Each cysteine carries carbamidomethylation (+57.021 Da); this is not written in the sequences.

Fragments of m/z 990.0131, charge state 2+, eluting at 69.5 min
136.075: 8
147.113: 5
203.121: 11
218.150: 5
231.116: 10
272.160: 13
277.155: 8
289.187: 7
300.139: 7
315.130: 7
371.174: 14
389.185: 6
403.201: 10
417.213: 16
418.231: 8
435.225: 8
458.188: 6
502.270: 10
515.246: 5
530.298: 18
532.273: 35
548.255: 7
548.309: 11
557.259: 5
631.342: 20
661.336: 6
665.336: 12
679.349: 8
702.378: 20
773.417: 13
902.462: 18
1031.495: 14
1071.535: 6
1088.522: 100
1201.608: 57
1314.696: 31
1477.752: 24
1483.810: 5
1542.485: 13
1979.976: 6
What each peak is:
147.113,y1
218.150,y2
289.187,y3
418.231,y4
532.273,y5
631.342,y6
702.378,y7
773.417,y8
902.462,y9
1031.495,y10
1088.522,y11
1201.608,y12
1314.696,y13
1477.752,y14
231.116,b2
389.185,b4
502.270,b5
665.336,b6
272.160,y3-NH3
515.246,y5-NH3
300.139,b3-H2O
371.174,b4-H2O
203.121,a2
277.155,int LY
315.130,int NEA
435.225,int SALY
136.075,imm Y
Top candidate: MVSALYLIGEEAAVNEAAK
Chance of being right: 99%
Close rivals: none close
Mods: none
Elemental formula: C87H143N21O29S
Calculated mass: 1978.0081 Da
Mass error: +1.8 ppm
Explained intensity: 80%
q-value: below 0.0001
Protein: Phosphate acetyltransferase (pta, A0A0B7GS72)
Location: 40-58
Measured neutral mass: 1978.012 Da
Stretches of unproven order: M1-V2, S3-A4

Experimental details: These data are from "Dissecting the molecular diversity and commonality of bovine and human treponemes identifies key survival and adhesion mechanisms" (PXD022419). Recorded for this sample: organism: Treponema phagedenis; material: cell pellet. Digestion enzyme: trypsin. Acquired on Q Exactive.